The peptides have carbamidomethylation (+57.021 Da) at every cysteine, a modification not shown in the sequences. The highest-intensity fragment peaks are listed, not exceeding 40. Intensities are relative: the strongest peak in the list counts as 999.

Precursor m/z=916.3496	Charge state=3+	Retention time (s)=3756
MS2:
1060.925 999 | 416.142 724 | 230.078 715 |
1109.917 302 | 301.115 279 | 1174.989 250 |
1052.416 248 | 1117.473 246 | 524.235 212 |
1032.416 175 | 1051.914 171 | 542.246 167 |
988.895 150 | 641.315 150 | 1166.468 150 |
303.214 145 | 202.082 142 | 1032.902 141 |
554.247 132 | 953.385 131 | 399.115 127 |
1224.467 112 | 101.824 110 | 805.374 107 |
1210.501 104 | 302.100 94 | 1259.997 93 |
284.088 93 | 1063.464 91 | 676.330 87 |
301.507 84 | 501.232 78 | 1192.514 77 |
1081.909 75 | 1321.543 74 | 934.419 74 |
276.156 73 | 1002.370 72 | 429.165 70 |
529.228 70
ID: NDADIGSAS(ph)QEEEEEEEEEEDRK
Est. probability: 90%
Lower-ranked matches: nothing close
Formula: C103H160N29O57P
Monoisotopic mass: 2746.0250 Da
Precursor mass error: +0.7 ppm
Explained intensity: 75%
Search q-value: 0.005
Order taken from the database: N1-D2, G6-A8, S9-E13, E19-D21, R22-K23
Fragment matches:
y18-H3PO4(2+) 1060.925
b4 416.142
b2 230.078
y18(2+) 1109.917
b3 301.115
y20-H3PO4(2+) 1174.989
y19-H3PO4(2+) 1117.473
y17-H3PO4(2+) 1032.416
y16-H3PO4(2+) 988.895
y19(2+) 1166.468
y2 303.214
a2 202.082
y15-H3PO4(2+) 953.385
b4-NH3 399.115
y6 805.374
y21-H3PO4(2+) 1210.501
internal DAD 302.100
b3-NH3 284.088
y8 1063.464
y5 676.330
a5 501.232
y9 1192.514
y10 1321.543
y7 934.419
y15(2+) 1002.370
b5 529.228

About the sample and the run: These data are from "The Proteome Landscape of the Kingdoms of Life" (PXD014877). The sample: organism: Gallus gallus; fraction: high-pH fraction 7. Proteins were cut into peptides with trypsin. Spectra were acquired by HCD fragmentation; the instrument was Q Exactive.